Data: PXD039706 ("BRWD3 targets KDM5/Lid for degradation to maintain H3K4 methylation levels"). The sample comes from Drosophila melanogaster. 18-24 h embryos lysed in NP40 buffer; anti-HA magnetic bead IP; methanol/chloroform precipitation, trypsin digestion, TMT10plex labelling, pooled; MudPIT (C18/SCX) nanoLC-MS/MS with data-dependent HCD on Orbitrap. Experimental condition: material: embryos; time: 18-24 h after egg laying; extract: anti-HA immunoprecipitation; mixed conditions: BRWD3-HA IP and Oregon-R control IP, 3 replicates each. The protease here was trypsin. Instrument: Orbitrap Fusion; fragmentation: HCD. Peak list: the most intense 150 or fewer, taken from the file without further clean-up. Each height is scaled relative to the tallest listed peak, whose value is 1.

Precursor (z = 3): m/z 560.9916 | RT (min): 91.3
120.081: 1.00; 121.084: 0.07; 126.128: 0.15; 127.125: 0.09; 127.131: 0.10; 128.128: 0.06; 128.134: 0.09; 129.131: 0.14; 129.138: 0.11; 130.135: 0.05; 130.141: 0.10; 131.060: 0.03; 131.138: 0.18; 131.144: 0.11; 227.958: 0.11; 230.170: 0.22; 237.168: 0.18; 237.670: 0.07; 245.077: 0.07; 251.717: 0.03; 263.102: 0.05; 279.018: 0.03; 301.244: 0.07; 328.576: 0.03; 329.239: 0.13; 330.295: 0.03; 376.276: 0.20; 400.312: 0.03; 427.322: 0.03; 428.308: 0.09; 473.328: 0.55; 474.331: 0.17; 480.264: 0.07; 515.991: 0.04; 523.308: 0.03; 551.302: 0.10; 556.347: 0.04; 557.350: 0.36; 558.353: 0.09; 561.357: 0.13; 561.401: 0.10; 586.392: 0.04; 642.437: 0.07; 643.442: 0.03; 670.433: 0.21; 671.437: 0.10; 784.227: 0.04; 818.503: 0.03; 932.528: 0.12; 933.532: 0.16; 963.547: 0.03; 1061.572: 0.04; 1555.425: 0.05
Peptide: [TMT6plex]-VVELFDEFPK[TMT6plex]
Chance of being right: 99%
Molecular formula: C75[13C]8H127N13[15N]2O21 | Calculated monoisotopic mass: 1679.9540 Da | Mass error: -0.6 ppm | Matched intensity: 81% | Bonds covered: 8 of 9 | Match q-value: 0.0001 | Protein match: Large ribosomal subunit protein uL10 (RpLP0, P19889) | Measured neutral mass: 1679.953 Da | Order taken from the database: F5-D6
Assignments: F immonium at 120.081 | F immonium iso1 at 121.084 | reporter ion at 126.128 | reporter ion at 127.125 | reporter ion at 127.131 | reporter ion at 128.128 | reporter ion at 128.134 | reporter ion at 129.131 | reporter ion at 129.138 | reporter ion at 130.135 | reporter ion at 130.141 | reporter ion at 131.138 | reporter ion at 131.144 | tag ion at 230.170 | y2 2+ at 237.168 | y2 2+ iso1 at 237.670 | int(DE) at 245.077 | int(FD) at 263.102 | a1 at 301.244 | b1 at 329.239 | y1 at 376.276 | a2 at 400.312 | b2 at 428.308 | y2 at 473.328 | y2 iso1 at 474.331 | b3 at 557.350 | b3 iso1 at 558.353 | a4 at 642.437 | a4 iso1 at 643.442 | b4 at 670.433 | b4 iso1 at 671.437 | b6 at 932.528 | b7 at 1061.572